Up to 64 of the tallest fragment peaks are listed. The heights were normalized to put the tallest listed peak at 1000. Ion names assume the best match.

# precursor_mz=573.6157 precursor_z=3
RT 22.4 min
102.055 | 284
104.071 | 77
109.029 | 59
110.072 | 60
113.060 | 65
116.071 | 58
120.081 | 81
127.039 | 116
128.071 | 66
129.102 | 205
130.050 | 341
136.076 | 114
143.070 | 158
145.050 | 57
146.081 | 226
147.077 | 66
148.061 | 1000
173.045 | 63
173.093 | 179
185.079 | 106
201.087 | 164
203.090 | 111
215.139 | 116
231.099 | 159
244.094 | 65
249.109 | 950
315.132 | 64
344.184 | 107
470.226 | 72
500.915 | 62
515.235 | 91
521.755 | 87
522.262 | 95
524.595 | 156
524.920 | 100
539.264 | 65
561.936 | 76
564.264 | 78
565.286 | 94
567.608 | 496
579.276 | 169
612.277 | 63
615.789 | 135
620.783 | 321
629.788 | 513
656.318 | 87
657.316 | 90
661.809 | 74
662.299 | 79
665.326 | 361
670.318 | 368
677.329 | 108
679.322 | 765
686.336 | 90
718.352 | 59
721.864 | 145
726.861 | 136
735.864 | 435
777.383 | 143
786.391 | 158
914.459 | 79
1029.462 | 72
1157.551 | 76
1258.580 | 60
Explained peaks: 148.061 y1+ +E; 249.109 y2+ +T; 201.087 b2+ +AE; 315.132 b3+ +N; 1029.462 b9+; 515.235 b9++; 1258.580 b11+ +QT; 629.788 b11++; 679.322 b12++ +V; 735.864 b13++ +L; 786.391 b14++ +T; 130.050 y1-H2O+; 231.099 y2-H2O+; 344.184 y3-H2O+; 620.783 b11-H2O++; 670.318 b12-H2O++; 726.861 b13-H2O++; 777.383 b14-H2O++; 173.093 a2+; 567.608 p-H2O+++; 215.139 LT internal; 244.094 EN internal; 102.055 immonium E
Top candidate: AENEKDRADQTVLTE
Certainty: almost certain
Mods: none
Backbone bonds with an ion: 7 of 14
Species: Homo sapiens
Neutral mass: 1717.825 Da

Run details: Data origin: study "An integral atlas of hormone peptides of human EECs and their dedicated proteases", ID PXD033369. The sample originates from Homo sapiens. Experimental condition: genotype: wild type. Digestion protocol: none (no protease). MS/MS acquired on Orbitrap Exploris 480.